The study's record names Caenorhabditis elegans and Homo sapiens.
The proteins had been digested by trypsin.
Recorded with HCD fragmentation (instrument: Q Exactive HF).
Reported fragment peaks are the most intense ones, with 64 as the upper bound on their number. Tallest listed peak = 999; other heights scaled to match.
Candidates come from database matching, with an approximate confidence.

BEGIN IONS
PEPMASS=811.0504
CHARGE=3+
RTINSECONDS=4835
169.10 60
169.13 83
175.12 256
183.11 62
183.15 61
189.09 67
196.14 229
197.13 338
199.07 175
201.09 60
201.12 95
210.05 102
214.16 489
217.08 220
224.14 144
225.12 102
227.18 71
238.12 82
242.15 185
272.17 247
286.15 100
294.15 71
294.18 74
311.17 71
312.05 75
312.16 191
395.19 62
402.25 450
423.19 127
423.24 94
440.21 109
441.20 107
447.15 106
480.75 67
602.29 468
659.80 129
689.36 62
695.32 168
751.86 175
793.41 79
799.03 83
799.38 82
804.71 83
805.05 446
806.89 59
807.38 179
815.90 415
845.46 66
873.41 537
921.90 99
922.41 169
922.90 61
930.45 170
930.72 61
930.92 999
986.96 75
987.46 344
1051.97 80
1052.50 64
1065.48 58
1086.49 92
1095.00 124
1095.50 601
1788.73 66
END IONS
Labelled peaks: y1 +R 175.12, y3 +VQ 402.25, y6 +TAD 689.36, y7 +R 845.46, y7(2+) 423.24, y8(2+) +D 480.75, y10(2+) +NE 602.29, y11(2+) +D 659.80, y12(2+) +A 695.32, y13(2+) +L 751.86, y14(2+) +Q 815.90, y15(2+) +D 873.41, y16(2+) +N[Deamidated] 930.92, y17(2+) +L 987.46, y18(2+) +E 1051.97, y19(2+) +S 1095.50, b2 +QL 242.15, b16(2+) 922.41, y2-17 286.15, y14-18(2+) 806.89, y14-17(2+) 807.38, y16-18(2+) 921.90, y19-18(2+) 1086.49, b2-18 224.14, b2-17 225.12, b3-18 311.17, b3-17 312.16, b4-18 440.21, b4-17 441.20, a2 214.16, precursor-18(3+) 805.05, int LS-18 183.11, int SE-28 189.09, int SE-18 199.07, int LS 201.12, int SE 217.08
Putative peptide: QLSELN[Deamidated]DQLADNEDRTADVQR
Estimated probability: 99%
Error: +1.4 ppm | Bond coverage: 16 of 20 | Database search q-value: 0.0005 | Protein's organism: Caenorhabditis elegans | Order not fixed by the main ion series: Q1-L2, N12-E13, A17-D18, V19-Q20